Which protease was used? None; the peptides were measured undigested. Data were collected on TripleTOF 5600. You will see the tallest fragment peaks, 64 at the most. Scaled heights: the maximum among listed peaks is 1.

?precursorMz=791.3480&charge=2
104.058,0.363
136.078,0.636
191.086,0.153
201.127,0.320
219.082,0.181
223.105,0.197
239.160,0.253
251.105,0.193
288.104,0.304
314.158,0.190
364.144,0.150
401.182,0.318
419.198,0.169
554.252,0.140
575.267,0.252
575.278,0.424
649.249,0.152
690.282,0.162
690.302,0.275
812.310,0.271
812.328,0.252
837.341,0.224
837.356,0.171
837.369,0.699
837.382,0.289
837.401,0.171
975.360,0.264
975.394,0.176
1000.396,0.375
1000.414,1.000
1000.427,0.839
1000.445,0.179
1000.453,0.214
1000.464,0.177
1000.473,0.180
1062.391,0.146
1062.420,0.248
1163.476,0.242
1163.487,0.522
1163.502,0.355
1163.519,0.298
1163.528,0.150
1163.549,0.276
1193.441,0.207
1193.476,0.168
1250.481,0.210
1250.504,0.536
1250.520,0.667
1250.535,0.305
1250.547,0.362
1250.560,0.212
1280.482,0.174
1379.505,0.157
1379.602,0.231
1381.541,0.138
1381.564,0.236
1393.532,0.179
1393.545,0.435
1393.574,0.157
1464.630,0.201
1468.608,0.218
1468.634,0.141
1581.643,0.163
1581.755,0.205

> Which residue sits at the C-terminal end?
A, alanine.

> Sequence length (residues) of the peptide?
13 amino acid residues.

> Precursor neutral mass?
The neutral mass is 1580.681 Da, from (m/z − 1.00728) × 2.

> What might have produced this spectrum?
#1 LSMSYYFDRDDVA	very high

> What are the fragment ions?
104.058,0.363 unassigned
136.078,0.636 immonium Y
191.086,0.153 unassigned
201.127,0.320 b2
219.082,0.181 unassigned
223.105,0.197 unassigned
239.160,0.253 unassigned
251.105,0.193 unassigned
288.104,0.304 unassigned
314.158,0.190 b3-H2O
364.144,0.150 unassigned
401.182,0.318 b4-H2O
419.198,0.169 b4
554.252,0.140 unassigned
575.267,0.252 unassigned
575.278,0.424 y5
649.249,0.152 unassigned
690.282,0.162 unassigned
690.302,0.275 y6
812.310,0.271 unassigned
812.328,0.252 unassigned
837.341,0.224 unassigned
837.356,0.171 unassigned
837.369,0.699 y7
837.382,0.289 unassigned
837.401,0.171 unassigned
975.360,0.264 unassigned
975.394,0.176 unassigned
1000.396,0.375 unassigned
1000.414,1.000 unassigned
1000.427,0.839 unassigned
1000.445,0.179 y8
1000.453,0.214 unassigned
1000.464,0.177 unassigned
1000.473,0.180 unassigned
1062.391,0.146 unassigned
1062.420,0.248 unassigned
1163.476,0.242 unassigned
1163.487,0.522 unassigned
1163.502,0.355 y9
1163.519,0.298 b9
1163.528,0.150 unassigned
1163.549,0.276 unassigned
1193.441,0.207 unassigned
1193.476,0.168 unassigned
1250.481,0.210 unassigned
1250.504,0.536 unassigned
1250.520,0.667 unassigned
1250.535,0.305 y10
1250.547,0.362 unassigned
1250.560,0.212 unassigned
1280.482,0.174 unassigned
1379.505,0.157 unassigned
1379.602,0.231 unassigned
1381.541,0.138 unassigned
1381.564,0.236 y11
1393.532,0.179 unassigned
1393.545,0.435 unassigned
1393.574,0.157 b11
1464.630,0.201 unassigned
1468.608,0.218 y12
1468.634,0.141 unassigned
1581.643,0.163 unassigned
1581.755,0.205 unassigned

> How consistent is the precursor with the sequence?
From the calculated m/z, 791.3481, an error of -0.2 ppm follows.

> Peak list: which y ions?
y5, y6, y7, y8, y9, y10, y11 and y12.

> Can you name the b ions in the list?
b2, b4, b9 and b11.

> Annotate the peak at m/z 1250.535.
What appears at m/z 1250.535 is y10, namely the last 10 residues (SYYFDRDDVA), charge 1+.